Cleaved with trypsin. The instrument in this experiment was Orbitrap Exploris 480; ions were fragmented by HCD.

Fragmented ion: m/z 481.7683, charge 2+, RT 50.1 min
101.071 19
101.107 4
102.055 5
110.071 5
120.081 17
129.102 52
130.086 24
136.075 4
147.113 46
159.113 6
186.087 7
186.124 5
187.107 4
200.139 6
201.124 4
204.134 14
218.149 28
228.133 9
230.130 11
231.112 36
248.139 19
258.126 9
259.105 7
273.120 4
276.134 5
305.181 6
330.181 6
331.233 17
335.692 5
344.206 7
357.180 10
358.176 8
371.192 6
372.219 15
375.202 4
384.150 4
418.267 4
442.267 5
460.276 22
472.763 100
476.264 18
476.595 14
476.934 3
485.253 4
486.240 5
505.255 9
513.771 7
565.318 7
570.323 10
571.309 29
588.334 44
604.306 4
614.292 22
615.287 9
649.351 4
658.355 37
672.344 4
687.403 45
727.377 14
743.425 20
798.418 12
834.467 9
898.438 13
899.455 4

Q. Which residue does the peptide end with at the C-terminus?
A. It is lysine (K).

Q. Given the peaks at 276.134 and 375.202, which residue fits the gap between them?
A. The spacing of 99.068 matches valine (V), whose residue mass is 99.068.

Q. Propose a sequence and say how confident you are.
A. QFVQELAK - 99%

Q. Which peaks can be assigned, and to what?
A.
m/z 101.071: a1
m/z 101.107: K immonium
m/z 102.055: E immonium
m/z 120.081: F immonium
m/z 129.102: y1-H2O
m/z 130.086: y1-NH3
m/z 147.113: y1
m/z 200.139: y2-H2O
m/z 201.124: y2-NH3
m/z 218.149: y2
m/z 228.133: int. VQ
m/z 248.139: a2
m/z 258.126: b2-H2O
m/z 259.105: b2-NH3
m/z 276.134: b2
m/z 331.233: y3
m/z 335.692: y6-NH3++
m/z 344.206: y6++
m/z 358.176: b3-NH3
m/z 371.192: int. QEL
m/z 375.202: b3
m/z 442.267: y4-H2O
m/z 460.276: y4
m/z 472.763: p-H2O++
m/z 485.253: b4-H2O
m/z 570.323: y5-H2O
m/z 571.309: y5-NH3
m/z 588.334: y5
m/z 614.292: b5-H2O
m/z 687.403: y6
m/z 727.377: b6-H2O
m/z 798.418: b7-H2O
m/z 834.467: y7